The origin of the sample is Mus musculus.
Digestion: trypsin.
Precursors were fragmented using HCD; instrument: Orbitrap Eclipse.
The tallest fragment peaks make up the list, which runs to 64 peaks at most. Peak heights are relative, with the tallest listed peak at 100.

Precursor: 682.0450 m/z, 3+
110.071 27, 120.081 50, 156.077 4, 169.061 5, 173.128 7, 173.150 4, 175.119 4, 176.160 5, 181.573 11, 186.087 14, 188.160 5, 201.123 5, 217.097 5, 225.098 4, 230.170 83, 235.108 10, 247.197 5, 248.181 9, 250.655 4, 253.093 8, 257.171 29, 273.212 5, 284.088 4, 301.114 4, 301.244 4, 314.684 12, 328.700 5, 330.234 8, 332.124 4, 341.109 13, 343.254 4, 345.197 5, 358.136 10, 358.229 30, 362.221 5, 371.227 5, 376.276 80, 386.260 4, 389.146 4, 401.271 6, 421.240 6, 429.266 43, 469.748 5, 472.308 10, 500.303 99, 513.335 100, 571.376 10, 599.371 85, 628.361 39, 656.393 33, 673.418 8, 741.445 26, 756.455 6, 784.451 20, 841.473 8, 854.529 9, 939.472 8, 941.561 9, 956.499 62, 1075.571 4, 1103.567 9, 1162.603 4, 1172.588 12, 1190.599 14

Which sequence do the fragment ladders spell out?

With m/z 682.0450 and charge 3+, the precursor has a neutral mass of 2043.113 Da.

With water plus a proton (19.018) as the starting point, the y ladder from the C-terminus reads:
y1 376.276: +357.258 = K(+229.16)
y2 513.335: +137.059 = H
y3 628.361: +115.026 = D
y4 741.445: +113.084 = L/I
y5 854.529: +113.084 = L/I
y6 941.561: +87.032 = S
Gap from the last y ion to MH+: 1102.56 = a gap of unknown composition

The b ions, taken from the N-terminus, build up from a proton (1.007):
b1 358.229: +357.222 = Q with the terminal +229.16
b2 429.266: +71.037 = A
b3 500.303: +71.037 = A
b4 599.371: +99.068 = V
b5 656.393: +57.022 = G
b6 784.451: +128.058 = Q
b7 841.473: +57.022 = G
b8 956.499: +115.026 = D
b9 1103.567: +147.068 = F
b10 1190.599: +87.032 = S

The assignment is [TMT6plex]-QAAVGQGDFSLLDHK[TMT6plex], and calculation gives its mass as 2043.115 Da. The masses do not tell L from I, so that choice is not read from the ladders.

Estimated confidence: 99%
Fragment matches:
  376.28 y1
  513.34 y2
  257.17 y2²⁺
  628.36 y3
  314.68 y3²⁺
  741.45 y4
  371.23 y4²⁺
  854.53 y5
  941.56 y6
  358.23 b1
  429.27 b2
  500.30 b3
  599.37 b4
  656.39 b5
  784.45 b6
  841.47 b7
  956.50 b8
  1103.57 b9
  1190.60 b10
  362.22 y4-H2O²⁺
  939.47 b8-NH3
  1172.59 b10-H2O
  330.23 a1
  401.27 a2
  472.31 a3
  571.38 a4
  756.46 a6
  1075.57 a9
  1162.60 a10
  173.13 int(SL-CO)
  186.09 int(GQ)
  201.12 int(SL)
  217.10 int(FS-H2O)
  225.10 int(DH-CO)
  235.11 int(FS)
  253.09 int(DH)
  301.11 int(QGD)
  358.14 int(GQGD)
  110.07 immonium H
  120.08 immonium F
  230.17 whole tag